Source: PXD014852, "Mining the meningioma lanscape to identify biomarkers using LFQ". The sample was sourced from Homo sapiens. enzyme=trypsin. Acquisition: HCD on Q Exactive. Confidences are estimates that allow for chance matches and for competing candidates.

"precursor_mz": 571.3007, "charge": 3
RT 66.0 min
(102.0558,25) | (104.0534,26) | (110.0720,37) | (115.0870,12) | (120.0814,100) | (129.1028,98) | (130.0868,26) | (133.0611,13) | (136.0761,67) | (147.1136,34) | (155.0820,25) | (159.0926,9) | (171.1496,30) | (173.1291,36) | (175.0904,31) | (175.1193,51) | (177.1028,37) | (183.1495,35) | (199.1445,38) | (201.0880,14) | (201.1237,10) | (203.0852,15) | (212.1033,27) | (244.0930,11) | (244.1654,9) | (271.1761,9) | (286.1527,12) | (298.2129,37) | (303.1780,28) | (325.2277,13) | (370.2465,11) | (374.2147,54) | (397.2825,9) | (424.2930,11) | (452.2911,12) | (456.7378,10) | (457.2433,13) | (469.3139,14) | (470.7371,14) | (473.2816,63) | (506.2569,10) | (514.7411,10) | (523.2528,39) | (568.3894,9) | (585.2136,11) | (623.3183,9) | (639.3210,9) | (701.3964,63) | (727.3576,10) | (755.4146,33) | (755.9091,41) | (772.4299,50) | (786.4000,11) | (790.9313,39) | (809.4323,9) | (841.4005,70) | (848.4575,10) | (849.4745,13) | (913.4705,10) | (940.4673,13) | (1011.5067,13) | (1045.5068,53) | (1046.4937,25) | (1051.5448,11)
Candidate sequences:
#1 MAGVRPDNVAEVVAGAR | 99%
PTMs: none
Monoisotopic mass: 1710.8835 Da
Error: -1.9 ppm
Intensity explained: 37%
Protein: Kelch repeat and BTB domain-containing protein 11 (KBTBD11, O94819)
Location: 196-212
Observed mass: 1710.880 Da
Interpreted peaks:
841.4005  b8
473.2816  y5
701.3964  y7
374.2147  y4
175.1193  y1
772.4299  y8
790.9313  y16++
755.4146  y15++
175.0904  a2
303.1780  y3
104.0534  imm(M)
102.0558  imm(E)
203.0852  b2
470.7371  b9++
1011.5067  b10
940.4673  b9
286.1527  y3-NH3
506.2569  b10++
727.3576  b7